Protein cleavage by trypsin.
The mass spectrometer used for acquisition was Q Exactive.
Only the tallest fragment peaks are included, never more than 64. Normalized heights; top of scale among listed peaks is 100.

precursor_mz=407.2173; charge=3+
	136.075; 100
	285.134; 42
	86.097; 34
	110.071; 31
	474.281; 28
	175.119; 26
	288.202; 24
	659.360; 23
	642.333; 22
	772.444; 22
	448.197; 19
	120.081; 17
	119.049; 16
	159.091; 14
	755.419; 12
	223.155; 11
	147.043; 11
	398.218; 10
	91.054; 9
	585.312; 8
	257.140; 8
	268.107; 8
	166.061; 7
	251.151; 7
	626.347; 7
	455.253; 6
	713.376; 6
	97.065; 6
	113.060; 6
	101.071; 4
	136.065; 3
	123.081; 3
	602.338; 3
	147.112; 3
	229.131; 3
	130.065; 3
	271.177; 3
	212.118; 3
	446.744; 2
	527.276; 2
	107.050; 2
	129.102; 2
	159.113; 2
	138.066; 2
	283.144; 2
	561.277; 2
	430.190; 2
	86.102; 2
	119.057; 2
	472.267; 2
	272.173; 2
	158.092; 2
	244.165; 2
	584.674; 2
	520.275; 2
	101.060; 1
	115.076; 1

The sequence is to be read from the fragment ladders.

The precursor sits at m/z 407.2173 with charge 3+, so the neutral mass is 1218.630 Da.

y series, read from the C-terminus, starting from water plus a proton (19.018):
y1 175.119: +156.101 = R
y2 288.202: +113.083 = L/I
y3 474.281: +186.079 = W
y4 602.338: +128.057 = Q
y5 659.360: +57.022 = G
y6 772.444: +113.084 = L/I
Interval from the last y ion to the full peptide (MH+): 447.19 = a gap, left open

b series, read from the N-terminus, beginning at a proton (1.007):
b 448.197: +447.190 = a gap, left open
b 561.277: +113.080 = L/I

Reading, N- to C-terminus: (447.190 Da)LGQWLR (unresolved stretches are given as masses). Mass does not tell L from I, so L stands for either.

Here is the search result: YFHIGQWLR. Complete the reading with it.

447.190: YFH, 447.191 by calculation
Peptide mass: 1218.630 Da (calculated).

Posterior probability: 99%
Fragment annotation:
86.097 → L/I immonium
101.071 → Q immonium
110.071 → H immonium
120.081 → F immonium
136.075 → Y immonium
158.092 → y1-NH3+
159.091 → W immonium
175.119 → y1+
223.155 → int HI-CO
229.131 → y3-NH3++
251.151 → int HI
257.140 → int FH-CO
271.177 → y2-NH3+
283.144 → a2+
285.134 → int FH
288.202 → y2+
398.218 → int FHI
430.190 → b3-H2O+
446.744 → y7-NH3++
448.197 → b3+
455.253 → y7++
474.281 → y3+
520.275 → y8-NH3++
561.277 → b4+
585.312 → y4-NH3+
602.338 → y4+
642.333 → y5-NH3+
659.360 → y5+
755.419 → y6-NH3+
772.444 → y6+